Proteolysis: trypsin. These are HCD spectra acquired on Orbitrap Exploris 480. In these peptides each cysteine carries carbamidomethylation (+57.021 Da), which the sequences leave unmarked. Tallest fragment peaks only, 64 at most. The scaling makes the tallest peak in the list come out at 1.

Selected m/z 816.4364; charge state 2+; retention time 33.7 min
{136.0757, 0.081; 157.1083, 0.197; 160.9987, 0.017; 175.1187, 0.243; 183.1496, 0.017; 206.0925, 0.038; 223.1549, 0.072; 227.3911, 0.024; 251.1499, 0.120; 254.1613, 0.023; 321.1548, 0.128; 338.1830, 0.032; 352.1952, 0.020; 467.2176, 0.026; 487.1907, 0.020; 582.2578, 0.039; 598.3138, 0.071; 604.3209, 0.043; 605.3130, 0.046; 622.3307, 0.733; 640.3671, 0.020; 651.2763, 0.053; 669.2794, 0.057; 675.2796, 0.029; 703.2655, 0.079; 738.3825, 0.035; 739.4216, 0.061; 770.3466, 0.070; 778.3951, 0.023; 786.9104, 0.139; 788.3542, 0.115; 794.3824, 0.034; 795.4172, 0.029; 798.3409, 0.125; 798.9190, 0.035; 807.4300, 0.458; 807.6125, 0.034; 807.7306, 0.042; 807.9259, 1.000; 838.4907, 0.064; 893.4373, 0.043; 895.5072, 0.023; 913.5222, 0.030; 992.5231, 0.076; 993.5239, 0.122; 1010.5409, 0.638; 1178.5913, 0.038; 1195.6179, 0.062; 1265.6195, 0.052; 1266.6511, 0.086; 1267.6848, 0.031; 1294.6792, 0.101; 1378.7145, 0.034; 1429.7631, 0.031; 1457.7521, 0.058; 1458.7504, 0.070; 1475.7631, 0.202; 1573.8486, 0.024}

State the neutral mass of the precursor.
Take the m/z, subtract 1.00728, multiply what remains by 2, and you get 1630.858 Da.

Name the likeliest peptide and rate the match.
RPLSWVVGDQGVYR
Match probability: 99%

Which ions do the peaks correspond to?
175.1187,y1
338.1830,y2
622.3307,y5
794.3824,y7
893.4373,y8
992.5231,y9
1178.5913,y10
1265.6195,y11
1378.7145,y12
1475.7631,y13
738.3825,y13^2
254.1613,b2
640.3671,b5
739.4216,b6
838.4907,b7
895.5072,b8
1010.5409,b9
1195.6179,b11
598.3138,b11^2
1294.6792,b12
1457.7521,b13
157.1083,y1-H2O
321.1548,y2-NH3
605.3130,y5-NH3
1458.7504,y13-NH3
993.5239,b9-NH3
1429.7631,a13
807.4300,precursor-H2O^2
807.9259,precursor-NH3^2
136.0757,imm Y

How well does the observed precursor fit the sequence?
Calculated m/z: 816.4363; error: +0.2 ppm.

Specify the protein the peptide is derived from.
NADH-quinone oxidoreductase subunit B (nuoB, P0AFC9, Escherichia coli), residues 181 to 194.